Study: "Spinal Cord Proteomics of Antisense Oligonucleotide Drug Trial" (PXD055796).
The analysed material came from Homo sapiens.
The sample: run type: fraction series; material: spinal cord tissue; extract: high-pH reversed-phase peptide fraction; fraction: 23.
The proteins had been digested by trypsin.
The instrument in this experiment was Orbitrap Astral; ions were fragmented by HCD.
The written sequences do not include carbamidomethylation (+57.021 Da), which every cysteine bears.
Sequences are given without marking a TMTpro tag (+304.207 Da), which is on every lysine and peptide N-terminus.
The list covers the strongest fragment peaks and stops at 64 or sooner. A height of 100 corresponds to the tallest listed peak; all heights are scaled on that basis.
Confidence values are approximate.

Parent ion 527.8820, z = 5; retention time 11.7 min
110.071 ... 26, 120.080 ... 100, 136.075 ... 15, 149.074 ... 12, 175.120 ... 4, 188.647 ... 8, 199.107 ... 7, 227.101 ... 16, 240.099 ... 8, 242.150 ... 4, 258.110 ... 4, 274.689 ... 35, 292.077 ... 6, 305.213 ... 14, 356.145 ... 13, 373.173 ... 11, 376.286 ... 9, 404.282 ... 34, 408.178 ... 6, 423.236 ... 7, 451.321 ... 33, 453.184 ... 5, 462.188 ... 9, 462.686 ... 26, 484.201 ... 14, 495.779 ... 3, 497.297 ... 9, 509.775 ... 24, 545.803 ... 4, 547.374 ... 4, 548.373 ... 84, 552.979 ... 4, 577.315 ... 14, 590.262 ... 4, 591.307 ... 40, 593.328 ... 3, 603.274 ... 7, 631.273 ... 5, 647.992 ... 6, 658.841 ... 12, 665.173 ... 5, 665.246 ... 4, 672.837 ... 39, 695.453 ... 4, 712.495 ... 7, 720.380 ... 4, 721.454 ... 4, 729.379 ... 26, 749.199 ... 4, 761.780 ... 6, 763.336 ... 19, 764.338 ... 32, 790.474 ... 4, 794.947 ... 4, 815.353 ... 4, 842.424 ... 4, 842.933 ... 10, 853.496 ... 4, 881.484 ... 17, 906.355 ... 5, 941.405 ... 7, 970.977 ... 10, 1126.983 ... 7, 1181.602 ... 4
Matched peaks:
mz,ion
451.321,y1
548.373,y2
274.689,y2^2
404.282,b1
721.454,b4
881.484,b5
509.775,b6^2
1181.602,b7
591.307,b7^2
672.837,b8^2
729.379,b9^2
842.424,b11^2
970.977,b13^2
720.380,b9-H2O^2
376.286,a1
199.107,PE-CO internal
227.101,PE internal
240.099,EQ-H2O internal
258.110,EQ internal
356.145,PEE internal
484.201,PEEQ internal
631.273,PEEQF internal
110.071,Imm-H
120.080,Imm-F
136.075,Imm-Y
305.213,whole tag
Candidates: {"VLGFCHYYLPEEQFPK": "99%"}
Elemental formula: C113[13C]14H185N23[15N]4O31S
Calculated monoisotopic mass: 2634.3802 Da
Explained intensity: 67%
From protein: Sodium/potassium-transporting ATPase subunit alpha-3 (ATP1A3, P13637)
Protein positions: 542-557
Protein's organism: Homo sapiens
Order taken from the database: L2-F4, P10-E11, E12-Q13